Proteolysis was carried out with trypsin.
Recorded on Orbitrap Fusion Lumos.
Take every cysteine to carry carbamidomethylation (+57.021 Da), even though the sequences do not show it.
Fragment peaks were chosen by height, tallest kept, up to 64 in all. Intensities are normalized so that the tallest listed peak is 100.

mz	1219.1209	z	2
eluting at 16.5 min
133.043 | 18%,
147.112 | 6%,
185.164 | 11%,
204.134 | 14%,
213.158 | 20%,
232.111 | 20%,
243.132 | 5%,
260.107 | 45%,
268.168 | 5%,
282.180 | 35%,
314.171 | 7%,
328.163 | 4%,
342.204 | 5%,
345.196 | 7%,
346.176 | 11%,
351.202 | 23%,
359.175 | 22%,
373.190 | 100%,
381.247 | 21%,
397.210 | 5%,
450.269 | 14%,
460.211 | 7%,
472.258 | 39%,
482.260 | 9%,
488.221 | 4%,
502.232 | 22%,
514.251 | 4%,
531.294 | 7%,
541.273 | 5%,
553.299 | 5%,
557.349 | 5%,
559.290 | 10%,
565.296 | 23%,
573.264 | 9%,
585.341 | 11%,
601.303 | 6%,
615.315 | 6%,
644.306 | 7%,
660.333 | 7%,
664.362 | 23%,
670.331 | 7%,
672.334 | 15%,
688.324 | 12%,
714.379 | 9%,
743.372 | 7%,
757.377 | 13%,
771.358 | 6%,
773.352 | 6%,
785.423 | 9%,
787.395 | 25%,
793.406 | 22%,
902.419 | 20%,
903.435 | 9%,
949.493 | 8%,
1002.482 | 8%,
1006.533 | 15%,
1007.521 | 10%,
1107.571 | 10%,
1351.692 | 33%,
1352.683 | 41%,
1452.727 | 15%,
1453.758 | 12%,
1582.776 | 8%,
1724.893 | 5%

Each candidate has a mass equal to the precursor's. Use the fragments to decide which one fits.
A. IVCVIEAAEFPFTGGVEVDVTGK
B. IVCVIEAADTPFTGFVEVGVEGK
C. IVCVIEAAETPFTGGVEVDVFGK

C, namely IVCVIEAAETPFTGGVEVDVFGK. How many b and y ions match? 9 for A, 8 for B and 18 for C.

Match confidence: 0.99
Assigned peaks:
m/z 133.04: immonium C(cam)
m/z 147.11: y1
m/z 185.16: a2
m/z 204.13: y2
m/z 213.16: b2
m/z 232.11: internal VC-CO
m/z 243.13: internal IE
m/z 260.11: internal VC
m/z 314.17: internal IEA
m/z 328.16: internal TPF-H2O
m/z 342.20: internal VIE
m/z 345.20: a3
m/z 346.18: internal TPF
m/z 351.20: y3
m/z 359.18: internal VCV
m/z 373.19: b3
m/z 450.27: y4
m/z 472.26: b4
m/z 502.23: internal CVIE
m/z 557.35: a5
m/z 559.29: internal PFTGGV
m/z 565.30: y5
m/z 585.34: b5
m/z 664.36: y6
m/z 714.38: b6
m/z 785.42: b7
m/z 793.41: y7
m/z 949.49: y9
m/z 1006.53: y10
m/z 1107.57: y11
m/z 1351.69: y13
m/z 1452.73: y14